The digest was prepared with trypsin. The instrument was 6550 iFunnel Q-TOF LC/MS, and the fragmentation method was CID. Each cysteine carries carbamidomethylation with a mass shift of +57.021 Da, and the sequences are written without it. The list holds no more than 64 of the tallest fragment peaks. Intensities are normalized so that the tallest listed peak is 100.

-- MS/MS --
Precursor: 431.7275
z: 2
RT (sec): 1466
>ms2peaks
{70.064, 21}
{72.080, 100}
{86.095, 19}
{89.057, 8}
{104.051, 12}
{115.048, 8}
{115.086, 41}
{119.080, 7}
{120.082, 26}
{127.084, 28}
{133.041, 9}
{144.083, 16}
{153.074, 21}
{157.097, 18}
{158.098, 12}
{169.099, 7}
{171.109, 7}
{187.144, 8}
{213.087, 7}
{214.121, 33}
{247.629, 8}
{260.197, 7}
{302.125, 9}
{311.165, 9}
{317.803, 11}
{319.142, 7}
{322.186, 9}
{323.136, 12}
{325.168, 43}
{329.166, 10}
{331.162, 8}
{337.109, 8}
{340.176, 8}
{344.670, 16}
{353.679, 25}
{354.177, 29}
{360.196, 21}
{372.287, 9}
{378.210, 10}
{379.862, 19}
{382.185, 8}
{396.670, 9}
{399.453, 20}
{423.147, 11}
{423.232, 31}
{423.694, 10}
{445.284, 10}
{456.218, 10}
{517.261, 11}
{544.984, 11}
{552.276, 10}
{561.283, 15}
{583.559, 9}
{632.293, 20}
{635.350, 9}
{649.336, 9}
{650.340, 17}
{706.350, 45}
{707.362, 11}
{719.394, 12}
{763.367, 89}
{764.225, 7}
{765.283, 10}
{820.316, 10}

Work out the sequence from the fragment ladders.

The precursor appears at m/z 431.7275 with charge 2+; its neutral mass is 861.440 Da.

The y ions, taken from the C-terminus, build up from water plus a proton (19.018):
y2 322.186: +303.168 = a gap consistent with F + R
y3 423.232: +101.046 = T
y4 552.276: +129.044 = E
y5 649.336: +97.060 = P
y6 706.350: +57.014 = G
y7 763.367: +57.017 = G
Intact peptide (MH+) less the final y ion: 99.08 = V

From the N-terminus, the b series, with one proton (1.007) as its origin:
b ion 157.097: +156.090 = a gap consistent with R, or G + V
b ion 214.121: +57.024 = G
b ion 311.165: +97.044 = P

The steps fix VGGPET[303.168], where a mass stands for residues that they leave open.

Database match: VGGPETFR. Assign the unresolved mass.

FR weighs 303.170, for the gap of 303.168.
Whole peptide: calculated 861.434 Da, measured 861.440.

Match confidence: high, 99%
Fragment matches: 70.064 Imm-P, 72.080 Imm-V, 115.048 int. GG, 120.082 Imm-F, 157.097 b2, 214.121 b3, 311.165 b4, 322.186 y2, 325.168 y5^2+, 344.670 y6-18^2+, 353.679 y6^2+, 382.185 y7^2+, 423.232 y3, 552.276 y4, 632.293 y5-17, 649.336 y5, 706.350 y6, 763.367 y7